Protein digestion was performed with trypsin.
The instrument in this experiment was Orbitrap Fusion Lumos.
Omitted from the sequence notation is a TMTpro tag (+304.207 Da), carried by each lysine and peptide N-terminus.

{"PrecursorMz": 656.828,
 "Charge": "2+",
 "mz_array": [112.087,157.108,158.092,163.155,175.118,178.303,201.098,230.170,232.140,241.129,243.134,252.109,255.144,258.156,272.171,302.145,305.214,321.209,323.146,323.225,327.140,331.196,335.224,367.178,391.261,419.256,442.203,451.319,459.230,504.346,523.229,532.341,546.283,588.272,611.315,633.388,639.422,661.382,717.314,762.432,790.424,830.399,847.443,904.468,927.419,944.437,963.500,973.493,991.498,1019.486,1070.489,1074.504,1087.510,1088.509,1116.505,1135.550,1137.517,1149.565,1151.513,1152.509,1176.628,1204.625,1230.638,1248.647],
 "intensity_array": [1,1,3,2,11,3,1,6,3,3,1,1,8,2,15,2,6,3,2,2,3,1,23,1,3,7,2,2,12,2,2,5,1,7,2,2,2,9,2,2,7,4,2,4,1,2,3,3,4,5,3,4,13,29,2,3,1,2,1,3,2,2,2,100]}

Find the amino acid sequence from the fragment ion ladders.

Precursor: m/z 656.828; charge: 2+; neutral mass: 1311.641 Da.

b ions: N-terminus first, starting mass one proton (1.007):
b1 419.256: +418.249 = N with the terminal +304.21
b2 532.341: +113.085 = L/I
b3 661.382: +129.041 = E
b4 790.424: +129.042 = E
b5 847.443: +57.019 = G
b6 904.468: +57.025 = G
b7 991.498: +87.030 = S
Beyond the last b ion, up to the whole peptide (MH+, less water): 303.14 = a mass that would fit M(+15.99) + R

Result: NLEEGGS[gap 303.14], incomplete where a mass is shown. L stands for leucine or isoleucine, which have the same mass.

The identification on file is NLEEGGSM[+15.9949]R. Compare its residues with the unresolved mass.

303.14: M[+15.9949]R, 303.137 by calculation
Total: 1311.641 Da calculated, 1311.641 Da from the precursor.

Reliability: firm
What each peak is:
| m/z | ion |
|---|---|
| 112.09 | imm. R-NH3 |
| 157.11 | y1-H2O |
| 158.09 | y1-NH3 |
| 175.12 | y1 |
| 258.16 | y2-CH4SO |
| 305.21 | intact tag |
| 391.26 | a1 |
| 419.26 | b1 |
| 459.23 | y5-CH4SO |
| 504.35 | a2 |
| 523.23 | y5 |
| 532.34 | b2 |
| 588.27 | y6-CH4SO |
| 633.39 | a3 |
| 661.38 | b3 |
| 717.31 | y7-CH4SO |
| 762.43 | a4 |
| 790.42 | b4 |
| 830.40 | y8-CH4SO |
| 847.44 | b5 |
| 904.47 | b6 |
| 963.50 | a7 |
| 973.49 | b7-H2O |
| 991.50 | b7 |